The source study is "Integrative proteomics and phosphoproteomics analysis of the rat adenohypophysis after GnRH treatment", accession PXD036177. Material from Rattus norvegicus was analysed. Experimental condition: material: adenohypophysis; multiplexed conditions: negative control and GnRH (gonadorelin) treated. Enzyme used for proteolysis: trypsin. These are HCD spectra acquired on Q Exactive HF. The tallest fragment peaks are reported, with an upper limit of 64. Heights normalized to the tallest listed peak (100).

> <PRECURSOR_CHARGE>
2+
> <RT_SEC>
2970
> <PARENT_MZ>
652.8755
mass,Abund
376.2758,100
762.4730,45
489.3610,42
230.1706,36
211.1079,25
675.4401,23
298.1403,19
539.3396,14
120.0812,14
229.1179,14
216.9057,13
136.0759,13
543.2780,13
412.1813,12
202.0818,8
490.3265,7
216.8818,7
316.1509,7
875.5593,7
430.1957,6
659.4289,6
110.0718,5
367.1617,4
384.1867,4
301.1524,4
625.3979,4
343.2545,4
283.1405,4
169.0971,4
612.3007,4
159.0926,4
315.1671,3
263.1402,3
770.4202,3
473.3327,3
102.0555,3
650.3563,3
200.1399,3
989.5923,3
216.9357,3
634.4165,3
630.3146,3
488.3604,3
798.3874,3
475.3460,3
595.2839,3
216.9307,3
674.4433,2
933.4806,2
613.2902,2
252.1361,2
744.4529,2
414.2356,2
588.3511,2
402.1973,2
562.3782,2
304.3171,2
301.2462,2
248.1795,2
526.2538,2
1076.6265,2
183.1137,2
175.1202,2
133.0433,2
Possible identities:
1. [Acetyl]-SVSNLSWLK[TMT6plex] (secure, 99%)
PTMs: acetylation on the N-terminus and a TMT 6/10/11-plex tag on K9 | Molecular formula: C57[13C]4H98N13[15N]O17 | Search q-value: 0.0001 | Source protein: Oxidation resistance protein 1 (Oxr1, A0A0G2K7Y2) | Location: 2-10 | Order not fixed by the main ion series: none
Matched peaks:
a1 102.0555
immonium W 159.0926
internal-SN 202.0818
b2-H2O 211.1079
b2 229.1179
whole tag 230.1706
internal-VSN-H2O 283.1405
b3-H2O 298.1403
internal-VSN 301.1524
internal-SNL 315.1671
b3 316.1509
y1 376.2758
a4 402.1973
b4-H2O 412.1813
internal-VSNL 414.2356
b4 430.1957
y2 489.3610
b5-NH3 526.2538
b5 543.2780
y8 2+ 588.3511
b6-H2O 612.3007
b6-NH3 613.2902
b6 630.3146
y3 675.4401
y4-H2O 744.4529
y4 762.4730
b7-H2O 798.3874
y5 875.5593
y6 989.5923
y7 1076.6265